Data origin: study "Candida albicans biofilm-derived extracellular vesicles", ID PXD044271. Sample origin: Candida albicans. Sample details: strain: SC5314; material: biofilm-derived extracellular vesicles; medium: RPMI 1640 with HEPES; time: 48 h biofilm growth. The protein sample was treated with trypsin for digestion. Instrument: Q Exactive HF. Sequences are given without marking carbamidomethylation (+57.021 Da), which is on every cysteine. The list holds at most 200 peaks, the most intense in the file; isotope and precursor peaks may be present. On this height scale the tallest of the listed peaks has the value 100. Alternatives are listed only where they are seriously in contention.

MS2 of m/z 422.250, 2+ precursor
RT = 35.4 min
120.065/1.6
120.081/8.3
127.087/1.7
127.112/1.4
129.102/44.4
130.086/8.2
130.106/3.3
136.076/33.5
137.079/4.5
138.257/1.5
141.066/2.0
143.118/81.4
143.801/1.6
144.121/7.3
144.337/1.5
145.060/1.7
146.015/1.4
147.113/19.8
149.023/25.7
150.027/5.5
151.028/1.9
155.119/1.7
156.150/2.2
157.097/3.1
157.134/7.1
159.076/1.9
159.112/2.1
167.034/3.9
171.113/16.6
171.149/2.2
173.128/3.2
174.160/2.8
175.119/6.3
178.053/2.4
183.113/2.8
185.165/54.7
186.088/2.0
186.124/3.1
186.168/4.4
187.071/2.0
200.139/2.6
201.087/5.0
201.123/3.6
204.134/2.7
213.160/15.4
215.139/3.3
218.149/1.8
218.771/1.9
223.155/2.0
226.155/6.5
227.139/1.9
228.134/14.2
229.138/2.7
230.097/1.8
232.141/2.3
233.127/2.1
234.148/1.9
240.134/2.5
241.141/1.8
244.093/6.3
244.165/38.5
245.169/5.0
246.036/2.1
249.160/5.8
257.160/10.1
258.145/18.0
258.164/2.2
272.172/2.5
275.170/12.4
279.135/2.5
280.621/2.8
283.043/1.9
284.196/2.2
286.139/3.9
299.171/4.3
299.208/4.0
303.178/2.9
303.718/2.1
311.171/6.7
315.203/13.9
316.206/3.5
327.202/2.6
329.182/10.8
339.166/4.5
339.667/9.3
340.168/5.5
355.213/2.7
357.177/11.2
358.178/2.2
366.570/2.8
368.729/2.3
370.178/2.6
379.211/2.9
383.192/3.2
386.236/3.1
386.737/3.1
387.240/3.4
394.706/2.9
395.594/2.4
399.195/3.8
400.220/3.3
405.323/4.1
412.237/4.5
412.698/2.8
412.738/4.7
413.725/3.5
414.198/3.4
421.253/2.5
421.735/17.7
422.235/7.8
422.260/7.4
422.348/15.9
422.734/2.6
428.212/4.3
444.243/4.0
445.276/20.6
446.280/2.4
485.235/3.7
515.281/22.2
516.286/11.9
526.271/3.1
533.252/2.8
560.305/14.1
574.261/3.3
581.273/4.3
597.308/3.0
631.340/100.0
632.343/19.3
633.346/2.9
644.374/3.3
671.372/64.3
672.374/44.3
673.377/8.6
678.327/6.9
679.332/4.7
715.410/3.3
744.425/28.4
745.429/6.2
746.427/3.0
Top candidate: VLADGIQK
Confidence: 99%
Mods: none
Elemental formula: C37H66N10O12
Monoisotopic mass: 842.4862 Da
Explained intensity: 36%
Bonds covered: 6 of 7
Protein: Asr2p (ASR2, A0A1D8PTU7)
Protein's organism: Candida albicans
Precursor neutral mass: 842.485 Da
Explained peaks: 129.102: y1-H2O, 130.086: y1-NH3, 130.106: y1-H2O M+1, 147.113: y1, 185.165: a2, 186.168: a2 M+1, 213.160: b2, 244.093: internal ADG, 257.160: y2-H2O, 258.145: y2-NH3, 258.164: y2-H2O M+1, 275.170: y2, 284.196: b3, 286.139: internal DGI, 299.171: internal GIQ, 357.177: internal LADG, 358.178: internal LADG M+1, 414.198: internal DGIQ, 445.276: y4, 446.280: y4 M+1, 560.305: y5, 631.340: y6, 632.343: y6 M+1, 633.346: y6 M+2, 744.425: y7, 745.429: y7 M+1, 746.427: y7 M+2